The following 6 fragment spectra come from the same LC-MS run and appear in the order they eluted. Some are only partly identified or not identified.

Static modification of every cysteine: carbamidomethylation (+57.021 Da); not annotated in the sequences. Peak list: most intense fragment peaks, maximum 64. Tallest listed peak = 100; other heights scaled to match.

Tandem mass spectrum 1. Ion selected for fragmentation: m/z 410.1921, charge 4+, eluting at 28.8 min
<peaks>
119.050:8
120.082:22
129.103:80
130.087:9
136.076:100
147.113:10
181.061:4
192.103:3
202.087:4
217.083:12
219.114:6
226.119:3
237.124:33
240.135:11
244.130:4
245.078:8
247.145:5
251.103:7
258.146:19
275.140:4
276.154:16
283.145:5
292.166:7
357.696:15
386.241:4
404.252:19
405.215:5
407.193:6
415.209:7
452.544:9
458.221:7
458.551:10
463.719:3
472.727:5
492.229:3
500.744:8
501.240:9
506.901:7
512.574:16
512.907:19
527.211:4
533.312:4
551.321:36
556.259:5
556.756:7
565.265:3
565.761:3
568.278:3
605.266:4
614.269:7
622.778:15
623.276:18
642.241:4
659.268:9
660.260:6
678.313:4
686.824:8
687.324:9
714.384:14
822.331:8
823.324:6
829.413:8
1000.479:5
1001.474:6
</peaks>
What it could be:
- TYKDEGN(deam)DYFKEK, probability 0.65
- TYKDEGNDYFKEK isolated at M+1, probability 0.35
The 1 Da shift has two readings: isotope or deamidation.
Species: Homo sapiens
Peak identities, taking the likeliest candidate: Y immonium = 136.076; y1-H2O = 129.103; y4 = 551.321; a2 = 237.124; F immonium = 120.082; y3 = 404.252; y12^3 = 512.907; y2-H2O = 258.146; y10^2 = 623.276; y2 = 276.154; y5^2 = 357.696; y5 = 714.384; DE-CO internal = 217.083; y11^3 = 458.551; y1 = 147.113; y1-NH3 = 130.087; y11^2 = 687.324; y8^2 = 501.240; y6 = 829.413; DE internal = 245.078; YK internal = 292.166; y9-H2O^2 = 556.756; y10-H2O^2 = 614.269; y6^2 = 415.209; YKD internal = 407.193; y8 = 1001.474; FKE internal = 405.215; y7^2 = 472.727; KD internal = 244.130; y3-H2O = 386.241; y11-H2O^2 = 678.313; y4-H2O = 533.312; YFKE internal = 568.278; y9^2 = 565.761; y8-H2O^2 = 492.229; y7-H2O^2 = 463.719

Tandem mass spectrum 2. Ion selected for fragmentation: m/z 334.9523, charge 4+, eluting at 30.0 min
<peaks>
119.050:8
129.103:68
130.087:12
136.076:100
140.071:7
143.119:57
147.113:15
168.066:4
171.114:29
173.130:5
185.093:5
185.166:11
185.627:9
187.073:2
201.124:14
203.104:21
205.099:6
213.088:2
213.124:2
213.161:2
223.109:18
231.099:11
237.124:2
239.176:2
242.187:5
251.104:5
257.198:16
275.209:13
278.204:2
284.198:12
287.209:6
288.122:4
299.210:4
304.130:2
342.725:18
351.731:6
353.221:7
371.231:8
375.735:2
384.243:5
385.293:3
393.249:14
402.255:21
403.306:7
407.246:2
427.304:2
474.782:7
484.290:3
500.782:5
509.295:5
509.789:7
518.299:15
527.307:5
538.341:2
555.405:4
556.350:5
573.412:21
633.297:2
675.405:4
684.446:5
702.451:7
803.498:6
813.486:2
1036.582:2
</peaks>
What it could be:
- AVISYTEGLKKK, probability 0.99
Chemical formula: C61H105N15O18
Calculated monoisotopic mass: 1335.7762 Da
Species: Homo sapiens
Order taken from the database: A1-V2, G8-L9
Peak identities: Y immonium = 136.076; y1-H2O = 129.103; a2 = 143.119; b2 = 171.114; y7^2 = 402.255; y5 = 573.412; TE-CO internal = 203.104; y6-H2O^2 = 342.725; SY-CO internal = 223.109; y2-H2O = 257.198; y9-H2O^2 = 518.299; y1 = 147.113; y7-H2O^2 = 393.249; IS internal = 201.124; y2 = 275.209; b3 = 284.198; y1-NH3 = 130.087; TE internal = 231.099; VI-CO internal = 185.166; b4 = 371.231; b4-H2O = 353.221; y8-H2O^2 = 474.782; y3 = 403.306; y6 = 702.451; y7 = 803.498; y5^2 = 287.209; y6^2 = 351.731; IS-CO internal = 173.130; y9^2 = 527.307; LK internal = 242.187; y6-H2O = 684.446; SY internal = 251.104; GLK internal = 299.210; TEG internal = 288.122; y3-H2O = 385.293; TE-H2O internal = 213.088; VI internal = 213.161; EG internal = 187.073; GLKK internal = 427.304

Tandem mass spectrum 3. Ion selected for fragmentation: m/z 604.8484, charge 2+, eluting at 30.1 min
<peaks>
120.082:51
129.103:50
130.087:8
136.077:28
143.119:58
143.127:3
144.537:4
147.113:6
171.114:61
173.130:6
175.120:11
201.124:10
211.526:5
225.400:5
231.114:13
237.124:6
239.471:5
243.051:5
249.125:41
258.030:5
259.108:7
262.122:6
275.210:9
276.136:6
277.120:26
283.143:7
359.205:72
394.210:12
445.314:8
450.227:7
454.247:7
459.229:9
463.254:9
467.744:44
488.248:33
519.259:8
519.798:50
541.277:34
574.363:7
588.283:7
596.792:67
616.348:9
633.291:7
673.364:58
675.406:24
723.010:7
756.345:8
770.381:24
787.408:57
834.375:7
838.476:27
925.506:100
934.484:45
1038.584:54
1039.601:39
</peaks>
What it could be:
- AVISYTEGLKK, probability 0.99
Chemical formula: C55H93N13O17
Calculated monoisotopic mass: 1207.6812 Da
Species: Homo sapiens
Order taken from the database: A1-V2, G8-L9
Peak identities: y8 = 925.506; b2 = 171.114; a2 = 143.119; y9 = 1038.584; y1-H2O = 129.103; y9^2 = 519.798; b9 = 934.484; Y immonium = 136.077; y7 = 838.476; y6 = 675.406; y2 = 275.210; y8^2 = 463.254; y4 = 445.314; y1-NH3 = 130.087; y8-H2O^2 = 454.247; y5 = 574.363; y1 = 147.113

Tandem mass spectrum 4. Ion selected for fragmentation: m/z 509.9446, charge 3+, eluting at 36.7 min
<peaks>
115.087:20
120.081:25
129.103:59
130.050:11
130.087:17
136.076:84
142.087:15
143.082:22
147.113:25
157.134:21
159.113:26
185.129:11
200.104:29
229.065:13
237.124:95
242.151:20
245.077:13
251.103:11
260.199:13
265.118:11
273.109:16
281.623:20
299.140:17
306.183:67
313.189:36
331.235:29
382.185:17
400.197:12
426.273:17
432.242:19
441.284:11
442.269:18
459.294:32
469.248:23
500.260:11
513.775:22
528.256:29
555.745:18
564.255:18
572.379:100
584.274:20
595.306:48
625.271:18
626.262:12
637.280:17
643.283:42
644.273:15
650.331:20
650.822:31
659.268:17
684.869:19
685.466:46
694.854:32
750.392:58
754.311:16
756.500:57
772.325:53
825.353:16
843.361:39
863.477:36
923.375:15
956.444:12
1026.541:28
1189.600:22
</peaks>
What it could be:
- ERNQN(deam)EALLQAIK, probability 0.90
- ERNQ(deam)NEALLQAIK, probability 0.05
Too few site-determining ions to place the modification firmly.
Chemical formula: C64H110N20O23
Calculated monoisotopic mass: 1526.8053 Da
Species: Homo sapiens
Order taken from the database: E1-N3
Peak identities, taking the likeliest candidate: y5 = 572.379; y1-H2O = 129.103; y7 = 756.500; b6 = 772.325; y6 = 685.466; b5 = 643.283; b7 = 843.361; LQA internal = 313.189; y4 = 459.294; y3 = 331.235; b4 = 528.256; y1 = 147.113; y4-NH3 = 442.269; b5-H2O = 625.271; ALLQ internal = 426.273; b3-H2O = 382.185; y1-NH3 = 130.087; b7-H2O = 825.353; b6-H2O = 754.311; y2 = 260.199; b3 = 400.197; b5-NH3 = 626.262; b8 = 956.444; a4 = 500.260; y4-H2O = 441.284

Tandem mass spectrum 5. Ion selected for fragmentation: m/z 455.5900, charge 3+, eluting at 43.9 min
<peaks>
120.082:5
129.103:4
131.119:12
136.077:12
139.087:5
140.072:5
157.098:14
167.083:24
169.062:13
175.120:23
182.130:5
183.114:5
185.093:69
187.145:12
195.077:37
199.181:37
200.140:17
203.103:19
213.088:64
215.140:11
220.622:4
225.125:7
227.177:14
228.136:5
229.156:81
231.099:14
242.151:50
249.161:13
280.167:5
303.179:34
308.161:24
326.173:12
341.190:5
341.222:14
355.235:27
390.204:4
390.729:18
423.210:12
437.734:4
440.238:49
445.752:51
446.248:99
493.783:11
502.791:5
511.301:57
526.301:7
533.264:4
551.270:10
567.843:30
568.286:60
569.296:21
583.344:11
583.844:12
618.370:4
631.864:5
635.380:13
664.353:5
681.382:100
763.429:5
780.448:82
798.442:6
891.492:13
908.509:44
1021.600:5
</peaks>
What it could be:
- (ac)-STLLQVLQHQR, probability 0.90
Chemical formula: C59H101N19O18
Calculated monoisotopic mass: 1363.7572 Da
Species: Homo sapiens
Order taken from the database: L7-Q8
Peak identities: y5 = 681.382; y7-NH3^2 = 446.248; y6 = 780.448; b2-H2O = 213.088; y8^2 = 511.301; LQ internal = 242.151; y3 = 440.238; y7 = 908.509; LL-CO internal = 199.181; y2 = 303.179; y9^2 = 567.843; LLQ internal = 355.235; y1 = 175.120; a2 = 203.103; y6^2 = 390.729; QV-CO internal = 200.140; LQV internal = 341.222; b2 = 231.099; LL internal = 227.177; b3-H2O = 326.173; y3-NH3 = 423.210; TL-CO internal = 187.145; TL internal = 215.140; y4-NH3 = 551.270; y5^2 = 341.190; y8 = 1021.600; y5-NH3 = 664.353; QV internal = 228.136; y8-NH3^2 = 502.791; y6-NH3 = 763.429; y3^2 = 220.622; y10^2 = 618.370

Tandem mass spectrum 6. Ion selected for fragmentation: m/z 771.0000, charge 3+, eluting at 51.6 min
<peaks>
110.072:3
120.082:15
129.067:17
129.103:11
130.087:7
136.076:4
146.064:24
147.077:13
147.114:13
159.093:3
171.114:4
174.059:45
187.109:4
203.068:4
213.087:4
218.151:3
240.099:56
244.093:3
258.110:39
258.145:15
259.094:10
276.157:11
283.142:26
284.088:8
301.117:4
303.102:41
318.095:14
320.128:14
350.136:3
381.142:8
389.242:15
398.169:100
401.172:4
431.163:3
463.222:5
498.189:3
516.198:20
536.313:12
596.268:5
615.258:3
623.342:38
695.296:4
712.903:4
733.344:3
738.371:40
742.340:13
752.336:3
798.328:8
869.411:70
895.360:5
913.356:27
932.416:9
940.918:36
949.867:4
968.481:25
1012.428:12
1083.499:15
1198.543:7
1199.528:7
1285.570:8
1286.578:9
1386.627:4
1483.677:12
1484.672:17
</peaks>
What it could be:
- (ac)-MEQPGQDPTSDDVMDSFLEK, probability 0.99
Chemical formula: C96H147N23O39S2
Calculated monoisotopic mass: 2309.9668 Da
Species: Homo sapiens
Order taken from the database: P4-D7
Peak identities: PGQD internal = 398.169; y7 = 869.411; EQ-H2O internal = 240.099; b1 = 174.059; b2 = 303.102; y6 = 738.371; EQ internal = 258.110; y5 = 623.342; y17^2 = 940.918; QPG internal = 283.142; y8 = 968.481; a1 = 146.064; PTSDD internal = 516.198; y13 iso1 = 1484.672; y3 = 389.242; F immonium = 120.082; y2-H2O = 258.145; y9 = 1083.499; SDD internal = 318.095; y13^2 = 742.340; y1 = 147.114; y13 = 1483.677; y4 = 536.313; y2 = 276.157; y1-H2O = 129.103; y17-NH3^2 = 932.416; y11 iso1 = 1286.578; y11 = 1285.570; y1-NH3 = 130.087; y10 = 1198.543; DSFL internal = 463.222; PGQDPT internal = 596.268; DPTS internal = 401.172; GQD internal = 301.117; y12 = 1386.627; DP internal = 213.087; SD internal = 203.068; QD internal = 244.093; b3 = 431.163; DSF internal = 350.136

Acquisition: Sample species: Homo sapiens. Proteins were digested with trypsin. Spectra were acquired by HCD fragmentation.